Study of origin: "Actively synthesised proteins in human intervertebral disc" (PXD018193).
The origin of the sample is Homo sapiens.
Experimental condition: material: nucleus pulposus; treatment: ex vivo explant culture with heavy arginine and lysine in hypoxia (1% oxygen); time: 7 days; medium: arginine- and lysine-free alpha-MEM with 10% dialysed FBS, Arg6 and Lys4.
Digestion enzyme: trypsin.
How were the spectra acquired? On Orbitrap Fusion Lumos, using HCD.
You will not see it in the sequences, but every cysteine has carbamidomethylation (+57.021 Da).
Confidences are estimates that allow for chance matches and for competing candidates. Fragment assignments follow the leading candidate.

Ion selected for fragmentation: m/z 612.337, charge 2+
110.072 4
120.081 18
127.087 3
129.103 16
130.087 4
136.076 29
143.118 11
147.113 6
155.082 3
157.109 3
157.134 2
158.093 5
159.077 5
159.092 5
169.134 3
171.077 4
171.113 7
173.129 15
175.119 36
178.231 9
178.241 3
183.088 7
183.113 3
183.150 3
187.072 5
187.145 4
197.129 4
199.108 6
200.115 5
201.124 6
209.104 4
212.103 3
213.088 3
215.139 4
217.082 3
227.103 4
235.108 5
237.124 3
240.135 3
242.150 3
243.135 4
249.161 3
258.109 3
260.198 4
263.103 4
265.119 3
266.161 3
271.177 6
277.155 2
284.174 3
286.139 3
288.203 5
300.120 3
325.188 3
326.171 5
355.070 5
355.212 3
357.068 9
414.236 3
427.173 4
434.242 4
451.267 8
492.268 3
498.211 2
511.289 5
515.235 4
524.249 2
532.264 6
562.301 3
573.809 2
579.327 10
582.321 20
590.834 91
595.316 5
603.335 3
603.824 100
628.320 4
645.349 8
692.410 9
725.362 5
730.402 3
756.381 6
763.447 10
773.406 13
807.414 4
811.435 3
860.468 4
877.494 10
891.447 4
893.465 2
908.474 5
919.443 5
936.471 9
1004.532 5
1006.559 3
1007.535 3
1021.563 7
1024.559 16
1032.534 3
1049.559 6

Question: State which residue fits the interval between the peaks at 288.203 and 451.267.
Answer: Gap 163.064: tyrosine (Y), residue mass 163.063.

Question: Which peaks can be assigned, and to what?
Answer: 175.119 is y1+, 288.203 is y2+, 451.267 is y3+, 579.327 is y4+, 692.410 is y5+, 763.447 is y6+, 877.494 is y7+, 1024.559 is y8+, 200.115 is b1+, 532.264 is b4+, 645.349 is b5+, 773.406 is b6+, 936.471 is b7+, 1049.559 is b8+, 157.109 is y1-H2O+, 158.093 is y1-NH3+, 271.177 is y2-NH3+, 434.242 is y3-NH3+, 562.301 is y4-NH3+, 860.468 is y7-NH3+, 1007.535 is y8-NH3+, 515.235 is b4-NH3+, 628.320 is b5-NH3+, 756.381 is b6-NH3+, 919.443 is b7-NH3+, 1032.534 is b8-NH3+, 908.474 is a7+, 1021.563 is a8+, 603.335 is precursor-H2O++, 603.824 is precursor-NH3++, 242.150 is int(LQ), 249.161 is int(YL-CO), 277.155 is int(YL), 120.081 is imm(F), 136.076 is imm(Y)

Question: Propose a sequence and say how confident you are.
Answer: [+43.0058]-RFNALQYLR
ID confidence: 85%

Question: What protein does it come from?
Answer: Lumican (LUM, P51884), residues 227 to 235.

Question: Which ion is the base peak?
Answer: The peak at m/z 603.824 belongs to precursor-NH3++, i.e. the whole peptide after loss of ammonia.